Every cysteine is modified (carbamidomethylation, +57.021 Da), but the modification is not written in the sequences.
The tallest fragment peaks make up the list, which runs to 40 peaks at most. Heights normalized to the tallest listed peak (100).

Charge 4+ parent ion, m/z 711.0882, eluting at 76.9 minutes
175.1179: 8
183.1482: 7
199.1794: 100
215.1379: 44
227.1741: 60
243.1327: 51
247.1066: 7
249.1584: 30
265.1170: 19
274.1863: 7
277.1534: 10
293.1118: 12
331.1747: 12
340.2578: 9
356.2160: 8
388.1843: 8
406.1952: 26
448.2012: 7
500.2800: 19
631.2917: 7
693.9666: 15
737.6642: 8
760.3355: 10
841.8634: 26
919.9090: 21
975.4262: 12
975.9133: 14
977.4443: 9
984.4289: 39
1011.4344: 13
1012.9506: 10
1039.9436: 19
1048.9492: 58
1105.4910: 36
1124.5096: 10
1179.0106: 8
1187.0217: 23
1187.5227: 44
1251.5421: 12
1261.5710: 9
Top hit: LLLEYLEEK(fo)YEEHLYERDEGDK (0.90)
Formula: C127H189N29O45
Precursor error: -5.5 ppm
Matched intensity: 87%
Cleavages seen: 13 of 21
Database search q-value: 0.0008
Protein's organism: Schistosoma japonicum
Residues whose order the peaks leave open: Y15-D18, E19-K22
Fragment matches:
| m/z | ion |
|---|---|
| 199.1794 | a2+ |
| 215.1379 | int(LE-CO) |
| 227.1741 | b2+ |
| 243.1327 | int(LE) |
| 249.1584 | int(YL-CO) |
| 265.1170 | int(EY-CO) |
| 277.1534 | int(YL) |
| 293.1118 | int(EY) |
| 340.2578 | b3+ |
| 356.2160 | int(LLE) |
| 388.1843 | int(LEY-H2O) |
| 406.1952 | int(LEY) |
| 448.2012 | y4+ |
| 631.2917 | y10++ |
| 760.3355 | y12++ |
| 841.8634 | y13++ |
| 919.9090 | y14++ |
| 975.4262 | y15-H2O++ |
| 975.9133 | y15-NH3++ |
| 984.4289 | y15++ |
| 1011.4344 | y8+ |
| 1039.9436 | y16-H2O++ |
| 1048.9492 | y16++ |
| 1105.4910 | y17++ |
| 1124.5096 | y9+ |
| 1187.0217 | y18++ |
| 1187.5227 | y18++ M+1 |
| 1251.5421 | y19++ |
| 1261.5710 | y10+ |

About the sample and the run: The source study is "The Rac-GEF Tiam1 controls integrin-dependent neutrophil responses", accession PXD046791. Source species: Mus musculus. Experimental condition: material: neutrophils; treatment: fMLP; bait GST-Rac1-G15A; extract: GST-Rac1-G15A pull-down, high-pH reversed-phase fractions. The proteins had been digested by trypsin. Spectra from Orbitrap Fusion Lumos, fragmentation method HCD.